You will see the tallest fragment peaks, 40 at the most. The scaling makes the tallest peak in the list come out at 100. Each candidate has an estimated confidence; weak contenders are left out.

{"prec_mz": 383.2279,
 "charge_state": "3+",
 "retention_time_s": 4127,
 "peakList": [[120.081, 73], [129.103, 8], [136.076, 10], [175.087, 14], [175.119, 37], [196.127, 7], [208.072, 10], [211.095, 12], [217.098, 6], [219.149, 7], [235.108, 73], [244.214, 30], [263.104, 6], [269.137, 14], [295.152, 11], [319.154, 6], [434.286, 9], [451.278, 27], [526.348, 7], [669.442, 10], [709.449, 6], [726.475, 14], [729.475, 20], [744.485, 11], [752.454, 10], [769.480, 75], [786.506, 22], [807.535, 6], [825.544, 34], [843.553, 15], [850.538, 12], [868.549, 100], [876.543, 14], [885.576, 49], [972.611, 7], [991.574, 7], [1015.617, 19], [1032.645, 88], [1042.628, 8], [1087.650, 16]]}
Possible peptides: {"DFVSRIVRR": "98%"}
PTMs: none
Elemental formula: C50H86N18O13
Protein match: Collagen alpha-3(VI) chain (COL6A3, P12111)
Species: Homo sapiens
Precursor neutral mass: 1146.662 Da
Matched peaks: 120.081 -> Imm-F, 175.119 -> y1, 235.108 -> a2, 263.104 -> b2, 434.286 -> y7-H2O++, 526.348 -> y4-NH3, 769.480 -> y6-NH3, 786.506 -> y6, 868.549 -> y7-NH3, 885.576 -> y7, 1015.617 -> y8-NH3, 1032.645 -> y8

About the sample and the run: Sample source (organism): Homo sapiens. Sample details: material: lung tumor tissue; clinical group: non-small cell lung carcinoma; extract: MHC class I immunoprecipitation (W6/32), eluted peptides. Digestion protocol: none (no protease). Mass spectrometer: orbitrap.